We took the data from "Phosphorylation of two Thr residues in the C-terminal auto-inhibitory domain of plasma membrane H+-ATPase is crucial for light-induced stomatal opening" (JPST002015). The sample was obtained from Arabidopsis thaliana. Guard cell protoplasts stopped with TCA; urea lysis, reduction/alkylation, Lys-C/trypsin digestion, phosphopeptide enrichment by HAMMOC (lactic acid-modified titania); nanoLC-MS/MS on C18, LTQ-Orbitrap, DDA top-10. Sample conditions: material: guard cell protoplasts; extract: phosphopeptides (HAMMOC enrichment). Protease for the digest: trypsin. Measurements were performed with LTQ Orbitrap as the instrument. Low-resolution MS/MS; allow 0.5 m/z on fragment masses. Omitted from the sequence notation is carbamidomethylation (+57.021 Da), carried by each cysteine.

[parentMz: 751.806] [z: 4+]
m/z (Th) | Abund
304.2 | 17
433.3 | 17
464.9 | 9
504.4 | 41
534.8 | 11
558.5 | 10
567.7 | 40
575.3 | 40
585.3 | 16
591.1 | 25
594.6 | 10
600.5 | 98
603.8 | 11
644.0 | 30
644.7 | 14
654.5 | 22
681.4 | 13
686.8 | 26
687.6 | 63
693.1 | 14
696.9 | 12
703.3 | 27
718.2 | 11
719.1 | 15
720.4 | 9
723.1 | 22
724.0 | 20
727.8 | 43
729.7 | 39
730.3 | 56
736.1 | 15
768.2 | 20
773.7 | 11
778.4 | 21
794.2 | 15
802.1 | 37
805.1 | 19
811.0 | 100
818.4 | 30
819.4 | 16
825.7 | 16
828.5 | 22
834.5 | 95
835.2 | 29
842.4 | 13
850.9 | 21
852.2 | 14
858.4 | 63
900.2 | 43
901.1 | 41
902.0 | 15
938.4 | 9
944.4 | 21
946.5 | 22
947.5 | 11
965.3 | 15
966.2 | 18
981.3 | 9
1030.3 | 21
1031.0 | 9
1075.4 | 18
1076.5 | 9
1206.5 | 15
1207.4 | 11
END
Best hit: HS(ph)EENQSPHHHANNVMEQDQAAEER
Certainty: 0.55
Also possible: HSEENQS(ph)PHHHANNVMEQDQAAEER (0.45)
Too few site-determining ions to place the modification firmly.
Measured neutral mass: 3003.195 Da
Assignments (first sequence):
y2: 304.2
y3: 433.3
y4: 504.4
y5: 575.3
y6: 703.3
y7: 818.4
y8: 946.5
y9: 1075.4
y10: 1206.5
y10++: 603.8
b15++: 900.2
b15+++: 600.5
b17++: 1030.3
b18+++: 729.7
b19+++: 768.2
b20+++: 811.0
b21+++: 834.5
b12-H3PO4++: 687.6
b17-H3PO4++: 981.3
b14+++ or b15-H3PO4+++: 567.7
precursor-H3PO4++++: 727.8
y7 M+1: 819.4
y8 M+1: 947.5
y9 M+1: 1076.5
y10 M+1: 1207.4